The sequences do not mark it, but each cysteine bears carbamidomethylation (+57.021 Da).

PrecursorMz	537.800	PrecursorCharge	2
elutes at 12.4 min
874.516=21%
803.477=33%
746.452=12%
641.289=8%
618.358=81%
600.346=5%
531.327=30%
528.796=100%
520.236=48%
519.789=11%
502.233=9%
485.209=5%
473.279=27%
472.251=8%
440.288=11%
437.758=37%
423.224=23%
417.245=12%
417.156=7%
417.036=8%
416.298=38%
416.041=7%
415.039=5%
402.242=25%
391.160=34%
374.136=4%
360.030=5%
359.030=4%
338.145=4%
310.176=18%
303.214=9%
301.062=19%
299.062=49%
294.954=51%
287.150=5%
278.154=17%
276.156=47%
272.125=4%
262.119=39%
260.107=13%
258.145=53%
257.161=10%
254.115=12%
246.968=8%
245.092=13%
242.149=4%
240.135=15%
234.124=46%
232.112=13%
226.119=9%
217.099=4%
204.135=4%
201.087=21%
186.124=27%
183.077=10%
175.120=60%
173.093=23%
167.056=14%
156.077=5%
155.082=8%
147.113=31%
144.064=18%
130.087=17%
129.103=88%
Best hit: EAAGKSN[Deamidated]LKR 99%
PTMs: deamidation on N7 | Molecular formula: C44H79N15O16 | Calculated monoisotopic mass: 1073.5829 Da | Intensity explained: 40% | Cleavages seen: 9 of 9 | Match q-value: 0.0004 | Protein: Aldehyde dehydrogenase 1A1 (ALDH1A1, P00352) | Position in protein: 256-265 | Species: Homo sapiens | Precursor neutral mass: 1073.585 Da
Ion assignments:
  173.093 a2
  175.120 y1
  183.077 b2-H2O
  201.087 b2
  254.115 b3-H2O
  257.161 int(AGK)
  272.125 b3
  303.214 y2
  402.242 y7^2
  416.298 y3
  437.758 y8^2
  473.279 y9^2
  528.796 p-H2O^2
  531.327 y4
  600.346 y5-H2O
  618.358 y5
  641.289 b7-H2O
  746.452 y6
  803.477 y7
  874.516 y8

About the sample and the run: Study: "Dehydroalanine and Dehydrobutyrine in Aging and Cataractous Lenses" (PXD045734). Species sampled: Homo sapiens. Experimental condition: material: lens fiber cells; extract: urea-insoluble fraction. The proteins had been digested by trypsin. Instrument used: Q Exactive. Fragmentation used: HCD.